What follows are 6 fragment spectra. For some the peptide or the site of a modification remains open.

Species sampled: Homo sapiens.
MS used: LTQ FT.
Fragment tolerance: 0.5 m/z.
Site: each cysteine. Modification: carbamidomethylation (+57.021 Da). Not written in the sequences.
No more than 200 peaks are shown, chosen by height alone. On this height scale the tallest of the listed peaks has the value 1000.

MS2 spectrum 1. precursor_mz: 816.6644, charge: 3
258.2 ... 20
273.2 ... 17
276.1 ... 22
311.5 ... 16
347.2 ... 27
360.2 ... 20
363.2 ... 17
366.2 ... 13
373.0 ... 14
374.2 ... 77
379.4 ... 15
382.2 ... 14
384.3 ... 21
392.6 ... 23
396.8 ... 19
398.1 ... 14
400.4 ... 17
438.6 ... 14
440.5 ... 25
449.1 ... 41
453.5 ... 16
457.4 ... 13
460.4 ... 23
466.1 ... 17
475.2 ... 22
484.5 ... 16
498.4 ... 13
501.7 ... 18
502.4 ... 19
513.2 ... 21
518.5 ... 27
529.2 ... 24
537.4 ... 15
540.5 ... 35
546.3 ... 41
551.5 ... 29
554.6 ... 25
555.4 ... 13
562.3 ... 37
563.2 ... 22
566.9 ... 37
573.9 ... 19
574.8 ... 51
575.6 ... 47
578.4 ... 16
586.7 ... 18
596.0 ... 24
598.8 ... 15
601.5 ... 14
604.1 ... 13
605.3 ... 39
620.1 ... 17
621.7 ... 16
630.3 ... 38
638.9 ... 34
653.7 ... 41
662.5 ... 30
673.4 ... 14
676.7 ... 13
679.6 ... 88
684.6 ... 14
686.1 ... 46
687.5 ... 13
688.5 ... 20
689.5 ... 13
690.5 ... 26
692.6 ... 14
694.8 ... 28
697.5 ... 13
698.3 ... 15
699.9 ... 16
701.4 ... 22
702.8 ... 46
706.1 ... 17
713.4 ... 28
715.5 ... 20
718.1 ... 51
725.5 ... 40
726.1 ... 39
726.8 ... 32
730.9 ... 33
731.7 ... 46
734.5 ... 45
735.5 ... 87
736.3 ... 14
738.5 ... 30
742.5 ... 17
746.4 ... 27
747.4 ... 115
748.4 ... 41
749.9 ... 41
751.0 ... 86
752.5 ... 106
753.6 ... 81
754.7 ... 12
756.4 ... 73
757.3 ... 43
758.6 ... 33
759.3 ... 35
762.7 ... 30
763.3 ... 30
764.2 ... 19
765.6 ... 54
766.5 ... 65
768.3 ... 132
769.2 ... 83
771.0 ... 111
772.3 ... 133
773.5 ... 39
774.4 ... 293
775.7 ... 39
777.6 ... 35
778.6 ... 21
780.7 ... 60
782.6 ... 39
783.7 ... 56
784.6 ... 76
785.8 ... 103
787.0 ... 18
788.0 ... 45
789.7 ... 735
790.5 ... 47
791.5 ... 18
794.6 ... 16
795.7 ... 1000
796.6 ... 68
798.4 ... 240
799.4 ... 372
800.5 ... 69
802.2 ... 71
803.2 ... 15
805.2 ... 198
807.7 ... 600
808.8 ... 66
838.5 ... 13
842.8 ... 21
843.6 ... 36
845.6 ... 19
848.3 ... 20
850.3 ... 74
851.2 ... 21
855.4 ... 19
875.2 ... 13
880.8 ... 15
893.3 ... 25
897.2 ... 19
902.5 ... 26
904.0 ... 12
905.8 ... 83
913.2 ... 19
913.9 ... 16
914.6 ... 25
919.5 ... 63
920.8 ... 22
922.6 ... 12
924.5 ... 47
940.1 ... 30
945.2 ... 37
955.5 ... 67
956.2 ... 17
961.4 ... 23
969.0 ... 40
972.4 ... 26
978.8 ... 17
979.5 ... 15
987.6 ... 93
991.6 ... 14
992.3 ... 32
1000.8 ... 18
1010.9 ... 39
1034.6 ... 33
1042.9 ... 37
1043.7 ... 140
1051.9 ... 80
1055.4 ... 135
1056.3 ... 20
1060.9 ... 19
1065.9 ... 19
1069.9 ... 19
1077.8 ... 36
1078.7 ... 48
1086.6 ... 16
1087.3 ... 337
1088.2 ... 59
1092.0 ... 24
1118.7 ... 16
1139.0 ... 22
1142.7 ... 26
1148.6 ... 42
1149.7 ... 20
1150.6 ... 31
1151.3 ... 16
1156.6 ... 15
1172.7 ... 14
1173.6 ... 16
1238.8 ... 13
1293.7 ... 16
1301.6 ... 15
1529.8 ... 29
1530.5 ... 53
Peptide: M(+15.99)QAQM(+15.99)QM(+15.99)QM(+15.99)QGGDGDGGALGHHV (0.99)
Peak labels: 562.3 y5 | 747.4 y8 | 919.5 y10 | 1034.6 y11 | 1148.6 y13 | 987.6 y19^2 | 1087.3 y21^2 | 276.1 b2 | 347.2 b3 | 475.2 b4 | 679.6 b11^2 | 748.4 y8 iso1 | 1149.7 y13 iso1

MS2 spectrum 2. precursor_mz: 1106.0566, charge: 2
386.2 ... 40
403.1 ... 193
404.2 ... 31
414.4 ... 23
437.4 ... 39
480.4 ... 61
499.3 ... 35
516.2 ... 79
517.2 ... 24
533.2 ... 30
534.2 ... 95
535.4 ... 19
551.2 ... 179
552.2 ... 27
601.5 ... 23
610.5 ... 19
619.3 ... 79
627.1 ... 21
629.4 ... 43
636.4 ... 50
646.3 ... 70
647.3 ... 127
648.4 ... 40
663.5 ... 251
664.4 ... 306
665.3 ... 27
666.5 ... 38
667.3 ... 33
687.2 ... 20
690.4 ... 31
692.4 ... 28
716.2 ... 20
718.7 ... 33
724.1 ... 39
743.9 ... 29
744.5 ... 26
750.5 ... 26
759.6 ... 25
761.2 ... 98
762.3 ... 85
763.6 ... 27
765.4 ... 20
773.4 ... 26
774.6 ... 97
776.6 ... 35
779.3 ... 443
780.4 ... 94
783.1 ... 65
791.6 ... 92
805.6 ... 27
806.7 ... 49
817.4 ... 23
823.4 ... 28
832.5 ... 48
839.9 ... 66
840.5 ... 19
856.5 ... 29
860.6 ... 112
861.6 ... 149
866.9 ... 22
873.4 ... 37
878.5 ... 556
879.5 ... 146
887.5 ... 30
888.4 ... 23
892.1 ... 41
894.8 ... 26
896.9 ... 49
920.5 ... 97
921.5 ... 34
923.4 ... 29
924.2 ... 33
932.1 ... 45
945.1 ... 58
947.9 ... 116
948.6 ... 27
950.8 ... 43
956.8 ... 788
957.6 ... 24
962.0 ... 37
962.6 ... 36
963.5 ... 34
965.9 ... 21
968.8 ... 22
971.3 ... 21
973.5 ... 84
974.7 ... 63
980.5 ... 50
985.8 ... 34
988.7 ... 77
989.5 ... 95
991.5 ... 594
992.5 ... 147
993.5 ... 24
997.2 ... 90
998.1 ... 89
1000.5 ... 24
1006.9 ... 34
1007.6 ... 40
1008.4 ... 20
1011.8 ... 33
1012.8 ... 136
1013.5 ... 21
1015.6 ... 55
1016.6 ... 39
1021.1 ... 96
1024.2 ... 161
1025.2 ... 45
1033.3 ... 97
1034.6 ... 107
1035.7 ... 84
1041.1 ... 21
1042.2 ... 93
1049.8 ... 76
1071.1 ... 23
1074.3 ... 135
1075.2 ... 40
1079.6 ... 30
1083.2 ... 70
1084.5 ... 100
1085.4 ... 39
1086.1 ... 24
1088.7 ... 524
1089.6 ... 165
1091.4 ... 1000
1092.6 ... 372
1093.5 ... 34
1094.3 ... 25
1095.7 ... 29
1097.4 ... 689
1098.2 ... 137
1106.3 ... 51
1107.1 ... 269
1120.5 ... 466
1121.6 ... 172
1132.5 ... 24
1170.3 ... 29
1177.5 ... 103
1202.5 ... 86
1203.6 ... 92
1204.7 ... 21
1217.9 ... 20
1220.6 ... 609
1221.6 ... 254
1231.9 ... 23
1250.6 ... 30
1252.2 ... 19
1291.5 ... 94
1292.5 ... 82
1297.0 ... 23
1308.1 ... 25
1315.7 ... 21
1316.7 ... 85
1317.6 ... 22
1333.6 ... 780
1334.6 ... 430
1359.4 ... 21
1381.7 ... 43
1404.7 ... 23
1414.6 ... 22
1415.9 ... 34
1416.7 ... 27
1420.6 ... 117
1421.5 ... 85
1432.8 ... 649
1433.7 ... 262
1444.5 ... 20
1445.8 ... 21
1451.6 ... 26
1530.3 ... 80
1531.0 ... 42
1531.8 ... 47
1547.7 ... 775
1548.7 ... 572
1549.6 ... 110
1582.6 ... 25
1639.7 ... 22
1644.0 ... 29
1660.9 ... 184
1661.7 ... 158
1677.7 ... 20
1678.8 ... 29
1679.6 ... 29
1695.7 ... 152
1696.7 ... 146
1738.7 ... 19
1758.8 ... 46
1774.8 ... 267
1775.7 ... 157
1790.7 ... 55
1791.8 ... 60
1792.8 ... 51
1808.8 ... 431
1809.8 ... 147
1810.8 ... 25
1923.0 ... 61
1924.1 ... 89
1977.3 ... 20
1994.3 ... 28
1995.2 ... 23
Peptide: QLQT(+79.97)P(+15.99)KEKAQALEDLAGFK (0.95)
Peak labels: 779.3 y7 | 1091.4 y10 | 1547.7 y14 | 774.6 y14^2 | 1660.9 y15 | 1042.2 y18^2 | 551.2 b4 | 664.4 b5 | 1120.5 b9 | 1432.8 b12 | 533.2 b4-18 | 534.2 b4-17 | 646.3 b5-18 | 647.3 b5-17 | 823.4 b7-98 | 1414.6 b12-18 | 1033.3 y18-18^2 or b18^2 | 1097.4 p-18^2 | 552.2 b4 iso1 | 648.4 b5-17 iso1 | 665.3 b5 iso1 | 780.4 y7 iso1 | 1092.6 y10 iso1 | 1121.6 b9 iso1 | 1433.7 b12 iso1 | 1548.7 y14 iso1 | 1661.7 y15 iso1

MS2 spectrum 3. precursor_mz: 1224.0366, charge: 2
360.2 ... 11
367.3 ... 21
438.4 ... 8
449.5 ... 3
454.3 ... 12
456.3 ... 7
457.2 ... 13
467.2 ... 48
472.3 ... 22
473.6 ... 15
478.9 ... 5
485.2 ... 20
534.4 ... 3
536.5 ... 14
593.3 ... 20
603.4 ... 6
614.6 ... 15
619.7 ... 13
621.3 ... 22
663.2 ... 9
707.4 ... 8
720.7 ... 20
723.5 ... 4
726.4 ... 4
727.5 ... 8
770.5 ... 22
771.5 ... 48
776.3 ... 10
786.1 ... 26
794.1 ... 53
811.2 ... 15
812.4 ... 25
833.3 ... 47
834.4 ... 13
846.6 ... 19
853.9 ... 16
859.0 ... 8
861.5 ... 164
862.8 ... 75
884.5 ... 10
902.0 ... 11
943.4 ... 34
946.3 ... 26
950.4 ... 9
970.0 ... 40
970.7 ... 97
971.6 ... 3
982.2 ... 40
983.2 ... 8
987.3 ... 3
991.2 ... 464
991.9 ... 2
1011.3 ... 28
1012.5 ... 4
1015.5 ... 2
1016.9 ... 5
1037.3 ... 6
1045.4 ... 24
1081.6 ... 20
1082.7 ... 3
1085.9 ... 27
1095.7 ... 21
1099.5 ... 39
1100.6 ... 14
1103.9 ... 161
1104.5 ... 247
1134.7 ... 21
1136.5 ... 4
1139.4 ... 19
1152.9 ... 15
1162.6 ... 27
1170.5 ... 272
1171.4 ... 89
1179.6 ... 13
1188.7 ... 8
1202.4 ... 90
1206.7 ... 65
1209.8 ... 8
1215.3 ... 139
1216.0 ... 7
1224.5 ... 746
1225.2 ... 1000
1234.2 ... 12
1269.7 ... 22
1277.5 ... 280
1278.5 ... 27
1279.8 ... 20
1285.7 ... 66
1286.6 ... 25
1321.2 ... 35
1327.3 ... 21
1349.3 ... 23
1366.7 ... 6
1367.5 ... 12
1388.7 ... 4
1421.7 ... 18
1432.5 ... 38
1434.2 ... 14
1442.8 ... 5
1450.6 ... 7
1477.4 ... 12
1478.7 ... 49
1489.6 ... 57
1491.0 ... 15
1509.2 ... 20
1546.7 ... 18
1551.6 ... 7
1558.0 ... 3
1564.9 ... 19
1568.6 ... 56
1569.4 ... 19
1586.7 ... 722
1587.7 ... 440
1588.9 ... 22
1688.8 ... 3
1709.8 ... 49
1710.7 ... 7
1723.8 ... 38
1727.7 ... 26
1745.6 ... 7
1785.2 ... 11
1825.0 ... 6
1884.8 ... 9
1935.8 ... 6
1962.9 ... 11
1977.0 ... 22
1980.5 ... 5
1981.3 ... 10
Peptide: (-17.03)-QEPEPCHPGFDAESYTFTVPR (0.99)
Peak labels: 472.3 y4 | 970.7 y8 | 1099.5 y9 | 1170.5 y10 | 1285.7 y11 | 1432.5 y12 | 1489.6 y13 | 1586.7 y14 | 794.1 y14^2 | 1723.8 y15 | 862.8 y15^2 | 991.2 y17^2 | 1103.9 y19^2 | 467.2 b4 | 861.5 b7 | 1162.6 b10 | 1277.5 b11 | 1727.7 b15 | 1081.6 y9-18 | 1546.7 b14-18 | 1709.8 b15-18 | 833.3 a7 | 1215.3 p-18^2 | 971.6 y8 iso1 | 1082.7 y9-18 iso1 | 1100.6 y9 iso1 | 1171.4 y10 iso1 | 1278.5 b11 iso1 | 1286.6 y11 iso1 | 1587.7 y14 iso1

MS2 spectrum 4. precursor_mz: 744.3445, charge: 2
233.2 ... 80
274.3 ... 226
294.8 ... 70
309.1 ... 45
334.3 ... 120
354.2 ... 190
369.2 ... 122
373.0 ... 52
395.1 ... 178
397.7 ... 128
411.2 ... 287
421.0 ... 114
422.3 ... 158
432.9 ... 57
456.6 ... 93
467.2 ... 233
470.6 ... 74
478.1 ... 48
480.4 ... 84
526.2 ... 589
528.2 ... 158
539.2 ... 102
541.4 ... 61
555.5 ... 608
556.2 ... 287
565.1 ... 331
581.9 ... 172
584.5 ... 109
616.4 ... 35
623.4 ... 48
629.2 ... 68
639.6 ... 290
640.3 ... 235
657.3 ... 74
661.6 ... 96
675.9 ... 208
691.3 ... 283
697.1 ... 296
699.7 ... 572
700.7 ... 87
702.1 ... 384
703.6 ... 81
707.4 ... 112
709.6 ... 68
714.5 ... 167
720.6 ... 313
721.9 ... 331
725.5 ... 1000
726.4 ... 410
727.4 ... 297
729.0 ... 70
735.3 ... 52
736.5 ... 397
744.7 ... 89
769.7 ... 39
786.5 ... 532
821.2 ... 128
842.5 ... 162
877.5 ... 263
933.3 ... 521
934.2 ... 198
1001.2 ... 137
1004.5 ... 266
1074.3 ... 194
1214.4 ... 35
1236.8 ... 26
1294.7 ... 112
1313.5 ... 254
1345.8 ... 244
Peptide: (-17.03)-CPENAFFLDHVR (0.99)
Peak labels: 274.3 y2 | 411.2 y3 | 526.2 y4 | 639.6 y5 | 786.5 y6 | 933.3 y7 | 1004.5 y8 | 702.1 b6 | 1214.4 b10 | 1313.5 b11 | 657.3 b11^2 | 467.2 b4-17 or y7^2 | 735.3 p-18^2 | 934.2 y7 iso1

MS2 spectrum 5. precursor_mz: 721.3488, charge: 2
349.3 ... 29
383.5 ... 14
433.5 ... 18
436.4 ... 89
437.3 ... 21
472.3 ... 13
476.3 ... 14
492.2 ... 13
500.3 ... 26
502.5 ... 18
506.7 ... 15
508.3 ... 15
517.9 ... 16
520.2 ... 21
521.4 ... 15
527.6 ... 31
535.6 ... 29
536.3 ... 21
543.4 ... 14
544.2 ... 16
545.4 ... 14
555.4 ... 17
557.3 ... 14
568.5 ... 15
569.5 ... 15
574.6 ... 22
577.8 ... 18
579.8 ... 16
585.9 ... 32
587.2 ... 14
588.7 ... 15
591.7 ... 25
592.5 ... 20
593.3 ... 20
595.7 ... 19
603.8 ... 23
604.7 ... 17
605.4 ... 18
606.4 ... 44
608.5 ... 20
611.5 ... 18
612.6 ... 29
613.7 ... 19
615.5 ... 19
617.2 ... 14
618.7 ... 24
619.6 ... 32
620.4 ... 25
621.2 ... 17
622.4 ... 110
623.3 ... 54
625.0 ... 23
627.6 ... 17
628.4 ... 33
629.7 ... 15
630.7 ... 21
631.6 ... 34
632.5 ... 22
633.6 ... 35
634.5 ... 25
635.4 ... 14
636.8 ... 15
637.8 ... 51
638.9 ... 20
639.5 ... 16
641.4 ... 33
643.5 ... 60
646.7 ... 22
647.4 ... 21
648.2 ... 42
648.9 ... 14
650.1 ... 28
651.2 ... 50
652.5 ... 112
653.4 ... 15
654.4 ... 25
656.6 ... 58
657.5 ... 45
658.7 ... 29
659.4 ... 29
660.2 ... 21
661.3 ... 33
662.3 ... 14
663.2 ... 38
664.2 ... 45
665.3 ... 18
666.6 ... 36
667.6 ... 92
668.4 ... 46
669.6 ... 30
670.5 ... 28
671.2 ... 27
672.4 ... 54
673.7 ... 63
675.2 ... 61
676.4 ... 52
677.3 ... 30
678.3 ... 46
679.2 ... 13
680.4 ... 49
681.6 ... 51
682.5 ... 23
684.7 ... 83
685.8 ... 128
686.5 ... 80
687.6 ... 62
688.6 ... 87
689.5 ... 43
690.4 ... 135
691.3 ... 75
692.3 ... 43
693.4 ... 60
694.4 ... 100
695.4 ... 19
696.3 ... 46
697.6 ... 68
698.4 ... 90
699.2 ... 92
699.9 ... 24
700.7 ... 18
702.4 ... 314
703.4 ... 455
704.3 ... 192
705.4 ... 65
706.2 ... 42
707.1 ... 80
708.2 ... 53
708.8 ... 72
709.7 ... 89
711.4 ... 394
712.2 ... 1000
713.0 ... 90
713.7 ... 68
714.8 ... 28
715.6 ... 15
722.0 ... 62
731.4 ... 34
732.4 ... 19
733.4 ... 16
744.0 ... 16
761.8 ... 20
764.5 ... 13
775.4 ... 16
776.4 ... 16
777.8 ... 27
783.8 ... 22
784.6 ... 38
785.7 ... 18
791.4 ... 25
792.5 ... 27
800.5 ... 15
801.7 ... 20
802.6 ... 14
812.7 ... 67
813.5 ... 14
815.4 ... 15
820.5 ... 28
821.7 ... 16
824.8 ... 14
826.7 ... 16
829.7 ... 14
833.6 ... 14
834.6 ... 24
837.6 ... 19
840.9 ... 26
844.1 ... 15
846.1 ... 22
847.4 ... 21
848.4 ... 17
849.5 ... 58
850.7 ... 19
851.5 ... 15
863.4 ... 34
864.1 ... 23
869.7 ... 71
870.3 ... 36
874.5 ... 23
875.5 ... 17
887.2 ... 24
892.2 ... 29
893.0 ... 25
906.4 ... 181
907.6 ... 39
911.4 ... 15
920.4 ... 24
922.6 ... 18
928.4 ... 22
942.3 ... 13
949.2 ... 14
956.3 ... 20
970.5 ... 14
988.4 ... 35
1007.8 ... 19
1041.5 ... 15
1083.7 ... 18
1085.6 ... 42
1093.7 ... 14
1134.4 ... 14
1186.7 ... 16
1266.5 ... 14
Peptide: AP(+15.99)STYGGGLSVSSSR (0.99)
Peak labels: 349.3 y3 | 436.4 y4 | 622.4 y6 | 849.5 y9 | 906.4 y10 | 685.8 y14^2 | 536.3 b5 | 593.3 b6 | 988.4 b11-18 | 712.2 p-18^2 | 437.3 y4 iso1 | 623.3 y6 iso1

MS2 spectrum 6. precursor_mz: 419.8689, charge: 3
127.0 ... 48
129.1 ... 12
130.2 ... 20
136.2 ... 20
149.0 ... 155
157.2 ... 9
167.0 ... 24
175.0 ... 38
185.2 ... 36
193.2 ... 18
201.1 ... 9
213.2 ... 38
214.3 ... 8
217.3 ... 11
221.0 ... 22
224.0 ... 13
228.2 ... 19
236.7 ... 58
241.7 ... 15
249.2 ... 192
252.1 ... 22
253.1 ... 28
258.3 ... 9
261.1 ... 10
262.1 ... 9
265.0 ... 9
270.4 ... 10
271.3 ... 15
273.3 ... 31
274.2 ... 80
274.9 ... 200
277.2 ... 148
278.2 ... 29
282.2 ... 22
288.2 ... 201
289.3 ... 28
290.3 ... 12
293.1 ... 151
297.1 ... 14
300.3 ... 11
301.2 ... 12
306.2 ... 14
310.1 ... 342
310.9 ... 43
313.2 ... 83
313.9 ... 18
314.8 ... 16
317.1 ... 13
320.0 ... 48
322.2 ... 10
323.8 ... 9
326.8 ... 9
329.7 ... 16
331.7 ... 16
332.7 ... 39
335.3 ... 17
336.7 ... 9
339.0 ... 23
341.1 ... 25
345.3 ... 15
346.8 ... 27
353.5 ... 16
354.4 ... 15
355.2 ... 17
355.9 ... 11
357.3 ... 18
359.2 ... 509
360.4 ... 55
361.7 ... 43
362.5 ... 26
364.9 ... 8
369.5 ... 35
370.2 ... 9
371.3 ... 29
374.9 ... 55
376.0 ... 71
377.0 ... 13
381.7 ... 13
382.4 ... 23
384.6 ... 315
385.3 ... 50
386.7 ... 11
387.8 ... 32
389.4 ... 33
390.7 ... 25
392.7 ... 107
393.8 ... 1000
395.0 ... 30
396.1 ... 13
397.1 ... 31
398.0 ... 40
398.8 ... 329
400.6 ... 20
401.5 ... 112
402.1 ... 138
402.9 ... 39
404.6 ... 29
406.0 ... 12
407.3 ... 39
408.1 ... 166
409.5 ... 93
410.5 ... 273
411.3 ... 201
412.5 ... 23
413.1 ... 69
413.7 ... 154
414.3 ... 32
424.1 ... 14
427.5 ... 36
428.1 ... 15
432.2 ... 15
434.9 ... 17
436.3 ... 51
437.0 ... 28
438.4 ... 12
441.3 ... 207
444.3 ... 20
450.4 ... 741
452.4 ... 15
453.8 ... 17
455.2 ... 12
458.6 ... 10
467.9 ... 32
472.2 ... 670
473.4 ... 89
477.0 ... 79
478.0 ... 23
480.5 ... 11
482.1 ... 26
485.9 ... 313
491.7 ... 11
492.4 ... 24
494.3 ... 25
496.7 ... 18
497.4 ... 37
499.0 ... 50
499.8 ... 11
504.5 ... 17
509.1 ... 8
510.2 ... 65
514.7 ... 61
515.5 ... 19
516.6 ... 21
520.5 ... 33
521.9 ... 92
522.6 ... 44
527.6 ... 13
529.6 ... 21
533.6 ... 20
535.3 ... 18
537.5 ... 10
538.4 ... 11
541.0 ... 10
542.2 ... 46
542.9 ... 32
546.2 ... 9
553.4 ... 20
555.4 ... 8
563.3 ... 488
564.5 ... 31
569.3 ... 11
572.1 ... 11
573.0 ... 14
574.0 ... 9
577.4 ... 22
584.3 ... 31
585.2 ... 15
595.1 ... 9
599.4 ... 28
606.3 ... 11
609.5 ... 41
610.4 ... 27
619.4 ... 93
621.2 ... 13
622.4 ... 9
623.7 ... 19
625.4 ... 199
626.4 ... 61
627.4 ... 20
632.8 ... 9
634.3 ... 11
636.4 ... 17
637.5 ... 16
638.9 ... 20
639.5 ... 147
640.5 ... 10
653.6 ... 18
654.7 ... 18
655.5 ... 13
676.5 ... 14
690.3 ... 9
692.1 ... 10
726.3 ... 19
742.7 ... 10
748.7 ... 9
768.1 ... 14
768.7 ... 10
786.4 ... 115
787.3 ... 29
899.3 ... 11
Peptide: VQRPHS(+79.97)SPP(+15.99)R with an M+1 precursor (0.40)
Peak labels: 288.2 y2 | 385.3 y3 | 472.2 y4 | 639.5 y5 | 310.1 b5^2 | 387.8 b7-98^2 | 384.6 b3 or b6-18^2 | 413.7 p-18^3 | 473.4 y4 iso1 | 640.5 y5 iso1